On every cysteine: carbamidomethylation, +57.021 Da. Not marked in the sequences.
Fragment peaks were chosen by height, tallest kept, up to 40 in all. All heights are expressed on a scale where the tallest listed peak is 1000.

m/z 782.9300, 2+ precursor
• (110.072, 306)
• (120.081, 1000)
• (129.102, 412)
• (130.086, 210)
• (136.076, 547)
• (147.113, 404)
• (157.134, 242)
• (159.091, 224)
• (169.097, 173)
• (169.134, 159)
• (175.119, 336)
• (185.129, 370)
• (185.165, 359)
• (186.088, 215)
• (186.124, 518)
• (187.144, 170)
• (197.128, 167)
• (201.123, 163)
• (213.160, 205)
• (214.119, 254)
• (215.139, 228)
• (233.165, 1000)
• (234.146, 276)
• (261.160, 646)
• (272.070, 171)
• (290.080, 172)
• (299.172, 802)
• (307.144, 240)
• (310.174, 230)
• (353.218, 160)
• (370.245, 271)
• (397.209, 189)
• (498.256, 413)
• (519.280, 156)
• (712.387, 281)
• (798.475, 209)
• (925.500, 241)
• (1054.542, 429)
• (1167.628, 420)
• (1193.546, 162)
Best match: LANVLENVTITSYK
Estimated probability: 99%
PTMs: none
Chemical formula: C70H117N17O23
Monoisotopic mass: 1563.8508 Da
Error: -3.4 ppm
Intensity explained: 40%
Bonds covered: 10 of 13
Organism: Spodoptera frugiperda
Specificity: one end was not made by the enzyme
Fragment ions: 129.102 y1-18, 130.086 y1-17, 136.076 imm. Y, 147.113 y1, 157.134 a2, 185.129 b2, 299.172 b3, 310.174 y2, 397.209 y3, 498.256 y4, 712.387 y6, 925.500 y8, 1054.542 y9, 1167.628 y10

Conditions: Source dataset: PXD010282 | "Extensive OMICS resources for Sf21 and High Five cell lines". Species in the dataset: Spodoptera frugiperda and Trichoplusia ni. Sample details: strain: Sf21; material: cells; extract: tryptic peptides, high pH reversed-phase prefractionated; method: MaxQuant Andromeda peak list, HCD FTMS. The peptides come from proteins digested with trypsin. Processing: isotope clusters collapsed and converted to charge 1; other peaks left as measured.